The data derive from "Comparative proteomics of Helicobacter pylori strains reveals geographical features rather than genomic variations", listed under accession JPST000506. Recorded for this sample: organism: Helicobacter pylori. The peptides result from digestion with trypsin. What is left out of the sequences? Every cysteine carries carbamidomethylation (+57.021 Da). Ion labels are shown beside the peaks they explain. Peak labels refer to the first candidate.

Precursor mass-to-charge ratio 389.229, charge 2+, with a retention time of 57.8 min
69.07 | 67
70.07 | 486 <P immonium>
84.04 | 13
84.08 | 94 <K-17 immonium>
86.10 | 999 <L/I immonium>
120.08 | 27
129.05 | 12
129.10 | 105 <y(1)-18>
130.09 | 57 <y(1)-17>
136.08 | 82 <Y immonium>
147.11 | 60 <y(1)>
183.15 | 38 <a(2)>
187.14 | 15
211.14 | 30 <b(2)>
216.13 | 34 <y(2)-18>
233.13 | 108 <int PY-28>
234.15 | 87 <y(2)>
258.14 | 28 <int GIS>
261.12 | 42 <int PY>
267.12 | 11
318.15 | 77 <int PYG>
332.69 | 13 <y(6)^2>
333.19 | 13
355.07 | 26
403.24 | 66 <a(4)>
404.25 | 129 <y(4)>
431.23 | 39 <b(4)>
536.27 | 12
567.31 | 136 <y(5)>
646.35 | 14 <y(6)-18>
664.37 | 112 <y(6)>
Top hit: IPYGISK
Confidence in the match: near certain
Calculated monoisotopic mass: 776.4432 Da
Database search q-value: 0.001
From protein: Glutamine synthetase (glnA, P94845)
Protein positions: 355-361
Taxon: Helicobacter pylori
Residues the ladder does not order: none